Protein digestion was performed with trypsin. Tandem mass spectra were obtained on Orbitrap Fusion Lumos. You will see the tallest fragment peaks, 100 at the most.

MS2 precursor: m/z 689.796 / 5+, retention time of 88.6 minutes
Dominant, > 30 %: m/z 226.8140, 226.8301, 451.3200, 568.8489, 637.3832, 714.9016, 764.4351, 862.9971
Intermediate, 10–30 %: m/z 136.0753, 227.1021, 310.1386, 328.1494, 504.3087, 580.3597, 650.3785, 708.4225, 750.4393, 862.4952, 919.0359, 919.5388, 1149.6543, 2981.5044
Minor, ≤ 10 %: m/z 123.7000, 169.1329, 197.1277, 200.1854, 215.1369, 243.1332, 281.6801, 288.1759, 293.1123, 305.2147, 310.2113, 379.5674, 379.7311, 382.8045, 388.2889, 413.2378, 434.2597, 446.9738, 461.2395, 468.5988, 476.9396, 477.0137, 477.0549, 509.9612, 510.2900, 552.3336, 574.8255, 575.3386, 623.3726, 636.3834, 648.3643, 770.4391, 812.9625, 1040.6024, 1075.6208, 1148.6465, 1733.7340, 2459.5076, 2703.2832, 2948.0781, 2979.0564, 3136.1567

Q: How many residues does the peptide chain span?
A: 23 residues long.

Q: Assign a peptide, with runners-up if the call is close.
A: (+304.21)-AQAEK(+304.21)YEVPVIIEAFPETLAGEK(+304.21) [almost certain, 99%]

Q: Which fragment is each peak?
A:
451.3200  y1 +K(+304.21)
580.3597  y2 +E
637.3832  y3 +G
708.4225  y4 +A
1148.6465  y8
574.8255  y8++
648.3643  y9++ +F
504.3087  b2 +(+304.21)-AQ
568.8489  b5++ +AEK(+304.21)
650.3785  b6++ +Y
714.9016  b7++ +E
764.4351  b8++ +V
812.9625  b9++ +P
862.4952  b10++ +V
919.0359  b11++ +I
1075.6208  b14++ +IEA
281.6801  y2-H2O++
169.1329  VP-CO internal
197.1277  VP internal
215.1369  TL internal
227.1021  PE internal
243.1332  IE internal
293.1123  YE internal
310.1386  PET-H2O internal
310.2113  PVI internal
328.1494  PET internal
461.2395  IEAF internal
623.3726  PVIIEA internal
136.0753  Y immonium
305.2147  tag ion
862.9971  b10++ M+1
919.5388  b11++ M+1

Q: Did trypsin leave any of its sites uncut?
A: Yes: after K5 (1 in all).

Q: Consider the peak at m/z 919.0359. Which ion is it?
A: The m/z 919.0359 peak is b11++, meaning the first 11 residues (AQAEKYEVPVI), charge 2+.

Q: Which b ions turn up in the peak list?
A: b2, b5, b6, b7, b8, b9, b10, b11 and b14.

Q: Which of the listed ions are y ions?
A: y1, y2, y3, y4, y8 and y9.